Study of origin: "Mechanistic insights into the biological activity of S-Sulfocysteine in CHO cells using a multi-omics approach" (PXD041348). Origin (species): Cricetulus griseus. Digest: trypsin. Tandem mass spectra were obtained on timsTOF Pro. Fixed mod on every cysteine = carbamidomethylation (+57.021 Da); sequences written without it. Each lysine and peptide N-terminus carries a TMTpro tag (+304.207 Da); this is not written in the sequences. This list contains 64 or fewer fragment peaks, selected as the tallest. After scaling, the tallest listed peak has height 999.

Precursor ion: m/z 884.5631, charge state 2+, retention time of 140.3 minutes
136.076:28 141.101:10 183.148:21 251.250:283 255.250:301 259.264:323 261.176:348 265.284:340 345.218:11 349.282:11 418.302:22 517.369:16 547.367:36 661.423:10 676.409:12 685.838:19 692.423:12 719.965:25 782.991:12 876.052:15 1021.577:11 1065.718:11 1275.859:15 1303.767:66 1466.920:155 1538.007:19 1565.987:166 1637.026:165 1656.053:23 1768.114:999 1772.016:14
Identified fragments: b1 (418.302), b2 (517.369), b4 (661.423), b5^2 (547.367), b8 (1466.920), b9 (1565.987), b10 (1637.026), a9 (1538.007), p-NH3^2 (876.052), Y immonium (136.076)
Assignment: IVGSKPLYVAL
Assignment confidence: confident, 99%
Mods: only the fixed ones; Share of listed intensity explained: 18%; Neutral mass: 1767.112 Da; Specificity: one end was not made by the enzyme; Residues whose order the peaks leave open: G3-S4, P6-Y8